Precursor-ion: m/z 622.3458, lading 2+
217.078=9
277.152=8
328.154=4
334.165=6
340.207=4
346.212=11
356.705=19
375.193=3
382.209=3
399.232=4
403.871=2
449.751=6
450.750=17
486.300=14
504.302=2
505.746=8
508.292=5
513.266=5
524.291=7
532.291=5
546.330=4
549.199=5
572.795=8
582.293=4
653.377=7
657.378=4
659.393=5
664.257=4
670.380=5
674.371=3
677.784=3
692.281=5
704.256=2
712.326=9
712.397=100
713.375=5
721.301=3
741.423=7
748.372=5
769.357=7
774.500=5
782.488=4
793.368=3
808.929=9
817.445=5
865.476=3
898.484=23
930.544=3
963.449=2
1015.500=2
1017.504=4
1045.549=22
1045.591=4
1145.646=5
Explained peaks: 486.300 y4+, 712.397 y6+, 356.705 y6++, 898.484 y7+, 449.751 y7++, 1045.549 y8+, 346.212 b3+, 532.291 b4+
Best match: VVFWPETLPR [good]
Elemental formula: C61H90N14O14; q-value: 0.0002; Protein match: 3-methylmercaptopropionyl-CoA ligase (CCNA_01382, A0A0H3C6D9); Taxon: Caulobacter vibrioides; Observed mass: 1242.677 Da; Residues the ladder does not order: P5-E6, T7-R10

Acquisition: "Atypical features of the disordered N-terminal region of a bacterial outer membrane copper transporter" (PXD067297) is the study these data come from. This one is from Caulobacter vibrioides NA1000. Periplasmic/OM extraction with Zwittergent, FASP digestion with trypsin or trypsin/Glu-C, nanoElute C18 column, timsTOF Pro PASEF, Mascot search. Recorded for this sample: strain: NA1000; medium: PYE. Protease: trypsin. Spectrometer: timsTOF Pro.